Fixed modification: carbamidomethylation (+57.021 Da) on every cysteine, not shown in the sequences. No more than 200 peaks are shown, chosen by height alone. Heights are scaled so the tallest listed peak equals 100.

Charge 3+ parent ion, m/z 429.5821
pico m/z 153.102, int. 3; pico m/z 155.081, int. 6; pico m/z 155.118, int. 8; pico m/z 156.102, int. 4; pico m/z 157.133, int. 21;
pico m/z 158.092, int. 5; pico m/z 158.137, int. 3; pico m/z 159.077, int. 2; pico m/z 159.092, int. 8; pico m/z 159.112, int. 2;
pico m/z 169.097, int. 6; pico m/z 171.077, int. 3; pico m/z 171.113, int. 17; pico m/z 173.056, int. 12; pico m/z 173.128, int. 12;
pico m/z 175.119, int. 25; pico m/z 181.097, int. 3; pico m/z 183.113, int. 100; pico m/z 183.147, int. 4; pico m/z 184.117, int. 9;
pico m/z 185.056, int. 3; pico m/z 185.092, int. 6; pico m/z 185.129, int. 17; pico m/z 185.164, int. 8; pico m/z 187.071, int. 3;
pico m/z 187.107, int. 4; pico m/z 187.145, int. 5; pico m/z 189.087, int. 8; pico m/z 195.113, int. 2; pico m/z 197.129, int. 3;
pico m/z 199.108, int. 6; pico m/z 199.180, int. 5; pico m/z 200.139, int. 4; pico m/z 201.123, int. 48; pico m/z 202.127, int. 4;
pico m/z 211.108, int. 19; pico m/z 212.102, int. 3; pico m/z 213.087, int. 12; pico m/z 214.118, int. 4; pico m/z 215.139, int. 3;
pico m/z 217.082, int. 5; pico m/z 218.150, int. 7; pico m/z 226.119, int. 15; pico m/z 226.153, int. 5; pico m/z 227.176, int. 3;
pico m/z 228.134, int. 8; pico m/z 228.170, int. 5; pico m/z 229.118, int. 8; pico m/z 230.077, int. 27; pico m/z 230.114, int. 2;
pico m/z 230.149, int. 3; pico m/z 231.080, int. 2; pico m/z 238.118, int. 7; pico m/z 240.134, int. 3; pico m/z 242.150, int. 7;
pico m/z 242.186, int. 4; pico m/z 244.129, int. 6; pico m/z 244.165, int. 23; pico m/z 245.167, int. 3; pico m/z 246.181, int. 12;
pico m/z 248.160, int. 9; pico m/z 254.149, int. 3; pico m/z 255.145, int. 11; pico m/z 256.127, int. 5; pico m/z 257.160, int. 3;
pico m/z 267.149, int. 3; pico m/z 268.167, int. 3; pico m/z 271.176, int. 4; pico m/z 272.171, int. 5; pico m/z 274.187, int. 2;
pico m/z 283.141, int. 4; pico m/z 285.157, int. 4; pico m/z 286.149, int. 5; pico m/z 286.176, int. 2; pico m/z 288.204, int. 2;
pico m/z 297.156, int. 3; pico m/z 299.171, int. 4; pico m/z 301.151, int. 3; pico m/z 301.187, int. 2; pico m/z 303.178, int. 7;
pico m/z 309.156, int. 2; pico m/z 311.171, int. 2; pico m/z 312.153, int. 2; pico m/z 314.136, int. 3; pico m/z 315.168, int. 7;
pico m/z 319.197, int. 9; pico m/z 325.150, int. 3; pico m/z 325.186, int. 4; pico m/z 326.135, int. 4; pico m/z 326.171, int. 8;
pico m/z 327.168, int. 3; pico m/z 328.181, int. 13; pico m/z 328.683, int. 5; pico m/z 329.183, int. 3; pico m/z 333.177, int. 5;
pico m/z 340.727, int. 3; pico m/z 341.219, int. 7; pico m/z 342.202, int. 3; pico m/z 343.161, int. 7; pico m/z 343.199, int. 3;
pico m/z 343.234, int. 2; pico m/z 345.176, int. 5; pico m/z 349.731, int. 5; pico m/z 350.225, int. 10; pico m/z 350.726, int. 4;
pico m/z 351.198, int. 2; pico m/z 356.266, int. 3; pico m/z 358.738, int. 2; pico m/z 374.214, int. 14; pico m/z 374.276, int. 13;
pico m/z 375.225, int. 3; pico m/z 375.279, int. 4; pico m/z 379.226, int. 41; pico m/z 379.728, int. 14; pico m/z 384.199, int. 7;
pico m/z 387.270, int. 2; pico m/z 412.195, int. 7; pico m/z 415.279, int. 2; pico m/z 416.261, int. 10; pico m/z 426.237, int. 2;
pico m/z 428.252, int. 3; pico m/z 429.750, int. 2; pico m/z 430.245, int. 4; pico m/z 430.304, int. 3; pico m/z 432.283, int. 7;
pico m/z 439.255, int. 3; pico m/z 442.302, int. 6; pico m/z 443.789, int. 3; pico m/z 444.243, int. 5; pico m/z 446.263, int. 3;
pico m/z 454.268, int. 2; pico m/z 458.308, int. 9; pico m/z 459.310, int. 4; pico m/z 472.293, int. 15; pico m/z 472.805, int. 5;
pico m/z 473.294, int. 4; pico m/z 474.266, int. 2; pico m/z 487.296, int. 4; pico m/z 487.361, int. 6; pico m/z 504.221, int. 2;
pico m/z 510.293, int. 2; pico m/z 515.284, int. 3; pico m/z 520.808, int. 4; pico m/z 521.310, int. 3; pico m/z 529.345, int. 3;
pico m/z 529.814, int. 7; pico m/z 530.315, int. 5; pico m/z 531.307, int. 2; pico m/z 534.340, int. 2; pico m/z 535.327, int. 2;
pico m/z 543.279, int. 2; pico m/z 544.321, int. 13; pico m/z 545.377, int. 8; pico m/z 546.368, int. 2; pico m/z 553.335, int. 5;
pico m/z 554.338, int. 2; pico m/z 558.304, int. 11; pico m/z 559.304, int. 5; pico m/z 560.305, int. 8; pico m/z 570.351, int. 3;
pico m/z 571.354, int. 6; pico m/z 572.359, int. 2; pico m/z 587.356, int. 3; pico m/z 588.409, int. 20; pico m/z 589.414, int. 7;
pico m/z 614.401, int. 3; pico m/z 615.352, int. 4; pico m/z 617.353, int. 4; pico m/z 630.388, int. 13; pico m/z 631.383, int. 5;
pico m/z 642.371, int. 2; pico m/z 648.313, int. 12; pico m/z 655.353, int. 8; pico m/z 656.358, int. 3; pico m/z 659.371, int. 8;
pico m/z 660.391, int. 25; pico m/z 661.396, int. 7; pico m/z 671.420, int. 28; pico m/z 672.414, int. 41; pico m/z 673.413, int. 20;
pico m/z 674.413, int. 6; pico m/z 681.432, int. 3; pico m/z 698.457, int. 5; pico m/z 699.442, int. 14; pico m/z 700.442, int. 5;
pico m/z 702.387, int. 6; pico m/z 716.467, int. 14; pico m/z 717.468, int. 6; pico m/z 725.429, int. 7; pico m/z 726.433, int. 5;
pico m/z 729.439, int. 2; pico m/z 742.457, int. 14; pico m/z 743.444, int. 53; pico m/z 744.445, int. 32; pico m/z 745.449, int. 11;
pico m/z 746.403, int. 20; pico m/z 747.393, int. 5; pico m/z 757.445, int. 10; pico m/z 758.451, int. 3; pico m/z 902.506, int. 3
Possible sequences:
#1 EVDGGLQTIKVK: almost certain
Modified residues: none; Formula: C56H99N15O19; Explained intensity: 16%; Bonds covered: 8 of 11; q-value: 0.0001; Source protein: Electron transfer flavoprotein subunit beta (etfB, Q5LVI1); Position in protein: 162-173; Taxon: Ruegeria pomeroyi; Measured neutral mass: 1285.724 Da; Order not shown by the fragments: E1-V2, D3-G4, V11-K12
Ion assignments: {"201.123": "a2", "202.127": "a2 isotope", "211.108": "b2-H2O", "228.170": "y2-H2O", "229.118": "b2", "246.181": "y2", "326.135": "b3-H2O", "349.731": "y6-H2O(2+)", "350.225": "y6-NH3(2+)", "350.726": "y6-NH3(2+) isotope", "356.266": "y3-H2O", "358.738": "y6(2+)", "374.276": "y3", "375.279": "y3 isotope", "415.279": "y7(2+)", "443.789": "y8(2+)", "487.361": "y4", "520.808": "y10-H2O(2+)", "521.310": "y10-H2O(2+) isotope", "529.814": "y10(2+)", "530.315": "y10(2+) isotope", "588.409": "y5", "589.414": "y5 isotope", "698.457": "y6-H2O", "699.442": "y6-NH3", "700.442": "y6-NH3 isotope", "716.467": "y6", "717.468": "y6 isotope"}
Further peaks fit a co-eluting peptide: TPDLLATK [z=2] - b2 199.108, y2 248.160, b3 314.136, y3 319.197, y4 432.283, y6 660.391, y7 757.445

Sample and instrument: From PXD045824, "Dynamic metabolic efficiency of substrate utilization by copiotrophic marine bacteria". The study covers Alteromonas macleodii and Ruegeria pomeroyi DSS-3. The sample: strain: DSS-3; material: cells; medium: glucose + acetate. Protease used: trypsin. Acquisition was done on Orbitrap Fusion.